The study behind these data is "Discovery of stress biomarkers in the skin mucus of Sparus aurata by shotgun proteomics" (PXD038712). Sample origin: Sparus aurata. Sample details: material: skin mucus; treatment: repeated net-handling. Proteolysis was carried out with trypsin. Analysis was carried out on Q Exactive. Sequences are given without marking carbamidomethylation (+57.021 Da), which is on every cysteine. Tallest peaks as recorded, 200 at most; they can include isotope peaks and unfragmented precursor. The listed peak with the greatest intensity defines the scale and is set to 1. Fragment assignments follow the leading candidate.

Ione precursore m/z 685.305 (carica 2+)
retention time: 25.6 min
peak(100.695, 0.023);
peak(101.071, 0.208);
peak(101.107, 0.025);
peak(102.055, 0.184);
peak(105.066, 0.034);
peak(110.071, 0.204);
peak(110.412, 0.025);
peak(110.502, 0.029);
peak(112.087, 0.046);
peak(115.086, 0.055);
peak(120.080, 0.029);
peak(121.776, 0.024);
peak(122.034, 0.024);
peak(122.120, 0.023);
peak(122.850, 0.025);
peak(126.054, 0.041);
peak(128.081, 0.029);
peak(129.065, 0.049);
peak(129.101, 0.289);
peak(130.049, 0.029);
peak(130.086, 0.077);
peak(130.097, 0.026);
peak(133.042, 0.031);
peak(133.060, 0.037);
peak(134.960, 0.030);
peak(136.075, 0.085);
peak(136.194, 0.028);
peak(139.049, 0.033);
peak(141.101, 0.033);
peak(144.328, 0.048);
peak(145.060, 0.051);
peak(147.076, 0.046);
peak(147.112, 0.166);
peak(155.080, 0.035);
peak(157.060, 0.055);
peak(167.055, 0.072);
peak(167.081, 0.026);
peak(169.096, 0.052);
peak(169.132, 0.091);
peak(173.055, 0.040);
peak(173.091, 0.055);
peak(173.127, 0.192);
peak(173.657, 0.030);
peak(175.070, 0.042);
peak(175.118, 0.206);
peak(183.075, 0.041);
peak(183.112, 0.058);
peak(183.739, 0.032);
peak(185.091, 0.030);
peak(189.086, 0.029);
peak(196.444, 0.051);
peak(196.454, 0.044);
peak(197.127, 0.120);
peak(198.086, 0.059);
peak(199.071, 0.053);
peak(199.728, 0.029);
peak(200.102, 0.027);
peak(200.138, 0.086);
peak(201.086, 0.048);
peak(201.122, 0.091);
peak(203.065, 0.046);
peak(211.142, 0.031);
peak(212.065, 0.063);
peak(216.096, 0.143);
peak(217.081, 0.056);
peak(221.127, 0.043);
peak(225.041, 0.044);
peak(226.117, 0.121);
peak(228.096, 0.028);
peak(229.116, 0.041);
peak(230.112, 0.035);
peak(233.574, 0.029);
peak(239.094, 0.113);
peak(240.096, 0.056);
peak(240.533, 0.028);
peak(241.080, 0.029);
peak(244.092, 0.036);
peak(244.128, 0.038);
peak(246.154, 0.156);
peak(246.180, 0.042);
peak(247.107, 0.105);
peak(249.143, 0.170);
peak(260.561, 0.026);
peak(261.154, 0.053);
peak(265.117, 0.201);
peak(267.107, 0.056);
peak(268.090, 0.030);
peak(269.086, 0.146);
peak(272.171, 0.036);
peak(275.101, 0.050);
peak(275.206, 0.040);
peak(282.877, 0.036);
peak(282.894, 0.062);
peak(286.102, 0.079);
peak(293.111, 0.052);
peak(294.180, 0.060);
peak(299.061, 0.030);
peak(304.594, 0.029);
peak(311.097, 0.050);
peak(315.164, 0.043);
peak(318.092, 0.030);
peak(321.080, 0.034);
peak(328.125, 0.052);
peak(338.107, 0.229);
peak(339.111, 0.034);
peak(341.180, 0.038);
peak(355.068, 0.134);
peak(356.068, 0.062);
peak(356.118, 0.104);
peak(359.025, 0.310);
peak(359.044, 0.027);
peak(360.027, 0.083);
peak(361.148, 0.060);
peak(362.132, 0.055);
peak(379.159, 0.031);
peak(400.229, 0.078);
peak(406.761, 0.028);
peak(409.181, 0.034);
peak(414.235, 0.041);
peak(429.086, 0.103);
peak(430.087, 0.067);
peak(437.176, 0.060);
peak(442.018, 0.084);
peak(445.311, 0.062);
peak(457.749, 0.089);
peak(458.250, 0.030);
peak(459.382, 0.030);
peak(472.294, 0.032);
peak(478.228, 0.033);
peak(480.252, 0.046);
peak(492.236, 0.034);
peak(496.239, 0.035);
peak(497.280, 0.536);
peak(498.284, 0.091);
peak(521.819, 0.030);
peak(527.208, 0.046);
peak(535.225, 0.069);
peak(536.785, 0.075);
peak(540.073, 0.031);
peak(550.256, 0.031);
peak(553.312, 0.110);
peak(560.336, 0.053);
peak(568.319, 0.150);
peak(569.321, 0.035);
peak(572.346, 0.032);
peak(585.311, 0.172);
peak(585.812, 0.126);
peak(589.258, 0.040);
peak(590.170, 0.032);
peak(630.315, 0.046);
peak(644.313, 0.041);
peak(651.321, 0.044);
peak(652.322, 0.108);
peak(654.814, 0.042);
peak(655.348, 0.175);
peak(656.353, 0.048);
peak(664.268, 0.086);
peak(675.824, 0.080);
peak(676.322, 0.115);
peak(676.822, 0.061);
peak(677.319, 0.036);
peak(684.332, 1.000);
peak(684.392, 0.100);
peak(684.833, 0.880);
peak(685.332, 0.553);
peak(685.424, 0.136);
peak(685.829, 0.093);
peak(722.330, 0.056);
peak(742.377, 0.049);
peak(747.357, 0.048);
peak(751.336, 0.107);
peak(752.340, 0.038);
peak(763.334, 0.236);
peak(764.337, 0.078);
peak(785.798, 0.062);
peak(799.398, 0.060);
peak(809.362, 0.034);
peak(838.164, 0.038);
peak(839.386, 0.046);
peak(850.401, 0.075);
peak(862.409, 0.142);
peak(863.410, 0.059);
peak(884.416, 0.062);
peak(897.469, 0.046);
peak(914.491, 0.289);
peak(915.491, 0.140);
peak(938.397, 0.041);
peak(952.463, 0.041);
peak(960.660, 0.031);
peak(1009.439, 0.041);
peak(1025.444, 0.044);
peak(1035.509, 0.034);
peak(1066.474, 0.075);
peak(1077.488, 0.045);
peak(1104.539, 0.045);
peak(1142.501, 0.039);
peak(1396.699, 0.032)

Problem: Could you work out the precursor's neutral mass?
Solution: Multiplying (m/z − 1.00728) by 2 gives a neutral mass of 1368.595 Da.

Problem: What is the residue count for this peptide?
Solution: Length: 11 residues.

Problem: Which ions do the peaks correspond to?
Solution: y1-H2O+ (129.101) | y6+ (763.334) | imm(Q) (101.071) | a2+ (265.117) | a1+ (102.055) | y1+ (147.112) | y7+ (862.409) | y5+ (664.268) | imm(Y) (136.075) | y6+ isotope (764.337) | y1-NH3+ (130.086) | y4+ (535.225) | y7+ isotope (863.410) | b3-H2O+ (362.132) | y2+ (261.154) | b2+ (293.111) | b2-H2O+ (275.101) | y9+ (1077.488) | b5-H2O+ (589.258) | y2-NH3+ (244.128) | imm(C(cam)) (133.042) | imm(K) (101.107)

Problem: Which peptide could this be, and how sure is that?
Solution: EYSQVVENCNK
Confidence: almost certain, 99%
Likely co-fragmented peptide: NIEEHASADVER, 2+, precursor 685.32. Ions: y1+ (175.118) | y6+ (676.322) | y7+ (747.357) | y8+ (884.416) | b10+ (1066.474) | y10+ (1142.501)